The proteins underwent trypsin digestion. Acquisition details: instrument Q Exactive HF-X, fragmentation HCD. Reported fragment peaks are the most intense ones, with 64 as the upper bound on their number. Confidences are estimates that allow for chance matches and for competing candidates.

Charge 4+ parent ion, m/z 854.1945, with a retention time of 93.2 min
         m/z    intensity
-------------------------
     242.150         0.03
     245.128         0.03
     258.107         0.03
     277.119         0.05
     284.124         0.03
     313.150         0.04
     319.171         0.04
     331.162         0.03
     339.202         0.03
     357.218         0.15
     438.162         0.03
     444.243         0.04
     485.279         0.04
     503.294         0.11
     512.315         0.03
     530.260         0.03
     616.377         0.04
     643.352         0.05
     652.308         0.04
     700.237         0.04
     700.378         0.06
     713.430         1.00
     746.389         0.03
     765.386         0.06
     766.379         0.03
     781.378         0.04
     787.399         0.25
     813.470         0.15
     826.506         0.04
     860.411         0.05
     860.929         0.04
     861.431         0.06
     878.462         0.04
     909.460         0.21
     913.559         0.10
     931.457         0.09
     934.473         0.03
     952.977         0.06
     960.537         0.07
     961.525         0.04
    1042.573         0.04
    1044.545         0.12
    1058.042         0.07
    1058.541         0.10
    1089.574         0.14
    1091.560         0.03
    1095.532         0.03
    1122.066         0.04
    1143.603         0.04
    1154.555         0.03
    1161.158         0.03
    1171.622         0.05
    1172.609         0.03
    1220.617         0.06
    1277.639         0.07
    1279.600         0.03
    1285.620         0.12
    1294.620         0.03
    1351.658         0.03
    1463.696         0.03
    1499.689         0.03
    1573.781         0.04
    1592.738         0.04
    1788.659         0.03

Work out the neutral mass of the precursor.
3412.749 Da, the result of (m/z minus 1.00728) times 4.

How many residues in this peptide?
Residue count: 30.

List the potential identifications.
1) RELLMGIFEMGWEKPSPIQEESIPIALSGR | very high, 99%

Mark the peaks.
* 713.430 = y7
* 909.460 = b15^2+
* 813.470 = b7
* 357.218 = y7^2+
* 1089.574 = b9
* 1285.620 = b22-18^2+
* 503.294 = y5
* 1058.541 = b18^2+ 13C
* 913.559 = y9
* 1058.042 = b18^2+
* 1277.639 = b11
* 960.537 = b8
* 1220.617 = b10
* 952.977 = b16^2+
* 861.431 = b14^2+ 13C
* 700.378 = b6
* 1171.622 = y11
* 277.119 = int FE
* 643.352 = b5
* 1042.573 = y10
* 616.377 = y6
* 1592.738 = b13
* 319.171 = y3
* 485.279 = y5-18
* 1122.066 = b19^2+
* 826.506 = y8
* 860.929 = b14^2+
* 1294.620 = b22^2+
* 512.315 = b4
* 258.107 = int QE
* 339.202 = int PIQ
* 1463.696 = b12
* 242.150 = int IQ

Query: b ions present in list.
b4, b5, b6, b7, b8, b9, b10, b11, b12, b13, b14, b15, b16, b18, b19 and b22.

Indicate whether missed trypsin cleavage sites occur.
Uncut after R1; total 1.